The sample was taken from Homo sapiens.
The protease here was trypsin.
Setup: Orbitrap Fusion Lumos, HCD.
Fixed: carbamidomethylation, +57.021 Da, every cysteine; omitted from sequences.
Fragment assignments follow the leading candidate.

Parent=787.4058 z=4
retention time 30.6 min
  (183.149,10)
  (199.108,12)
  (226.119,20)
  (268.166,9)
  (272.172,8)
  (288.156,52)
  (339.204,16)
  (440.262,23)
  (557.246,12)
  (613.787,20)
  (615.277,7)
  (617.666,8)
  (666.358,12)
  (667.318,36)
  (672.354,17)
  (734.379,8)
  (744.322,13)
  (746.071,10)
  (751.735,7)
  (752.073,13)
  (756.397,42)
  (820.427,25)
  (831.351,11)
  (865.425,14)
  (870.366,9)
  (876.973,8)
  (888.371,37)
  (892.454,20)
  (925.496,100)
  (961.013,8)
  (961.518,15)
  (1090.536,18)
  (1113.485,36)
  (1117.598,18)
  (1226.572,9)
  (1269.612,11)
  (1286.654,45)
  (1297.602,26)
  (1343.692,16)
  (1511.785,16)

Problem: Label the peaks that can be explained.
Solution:
440.262,y4
666.358,y6
892.454,y8
1117.598,y10
1343.692,y12
672.354,y12^2+
1511.785,y14
756.397,y14^2+
820.427,y16^2+
876.973,y17^2+
925.496,y18^2+
961.013,y19^2+
615.277,b5
744.322,b6
831.351,b7
888.371,b8
1113.485,b10
557.246,b10^2+
1226.572,b11
613.787,b11^2+
1297.602,b12
870.366,b8-H2O
1269.612,a12
226.119,int(PQ)
268.166,int(PLG)
339.204,int(PQL)
961.518,y19^2+ isotope

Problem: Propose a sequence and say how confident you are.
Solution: REEAEESGPQLAPLGAPAPEPKPEPEPPAR
Match confidence: 90%

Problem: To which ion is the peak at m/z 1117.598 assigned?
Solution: m/z 1117.598 is identified as y10, representing the last 10 residues (PKPEPEPPAR), charge 1+.